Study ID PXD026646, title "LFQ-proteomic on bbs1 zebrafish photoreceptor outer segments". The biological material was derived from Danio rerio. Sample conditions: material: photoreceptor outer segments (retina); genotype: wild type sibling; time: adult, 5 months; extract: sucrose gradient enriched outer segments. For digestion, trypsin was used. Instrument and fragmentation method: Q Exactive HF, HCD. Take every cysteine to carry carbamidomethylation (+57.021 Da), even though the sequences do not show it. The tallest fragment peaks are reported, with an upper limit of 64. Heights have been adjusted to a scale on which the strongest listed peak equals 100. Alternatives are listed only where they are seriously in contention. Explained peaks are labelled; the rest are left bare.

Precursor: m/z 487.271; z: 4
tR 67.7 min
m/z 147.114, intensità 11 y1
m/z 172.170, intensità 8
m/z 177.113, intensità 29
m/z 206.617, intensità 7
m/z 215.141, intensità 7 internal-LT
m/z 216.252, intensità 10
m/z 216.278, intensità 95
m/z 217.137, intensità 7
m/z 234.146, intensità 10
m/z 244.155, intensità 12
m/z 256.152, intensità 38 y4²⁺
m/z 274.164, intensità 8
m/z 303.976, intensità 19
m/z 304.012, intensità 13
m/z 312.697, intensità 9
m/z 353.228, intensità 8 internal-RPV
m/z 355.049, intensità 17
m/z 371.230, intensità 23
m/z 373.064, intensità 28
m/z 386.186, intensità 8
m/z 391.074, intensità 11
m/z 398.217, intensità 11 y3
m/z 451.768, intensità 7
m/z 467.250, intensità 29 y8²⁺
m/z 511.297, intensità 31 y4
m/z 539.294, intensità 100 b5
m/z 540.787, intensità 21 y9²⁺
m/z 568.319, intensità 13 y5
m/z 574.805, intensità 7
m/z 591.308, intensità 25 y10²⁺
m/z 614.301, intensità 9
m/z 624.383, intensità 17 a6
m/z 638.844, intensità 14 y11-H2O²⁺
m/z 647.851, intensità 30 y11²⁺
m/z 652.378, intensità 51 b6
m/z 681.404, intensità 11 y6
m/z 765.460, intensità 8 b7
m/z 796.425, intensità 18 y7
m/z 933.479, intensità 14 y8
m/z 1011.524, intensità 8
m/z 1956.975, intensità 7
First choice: ADRPVILTFHDIGLNHK
Confidence in the match: 0.99
PTMs: none | Bond coverage: 11 of 16 | Neutral mass: 1945.055 Da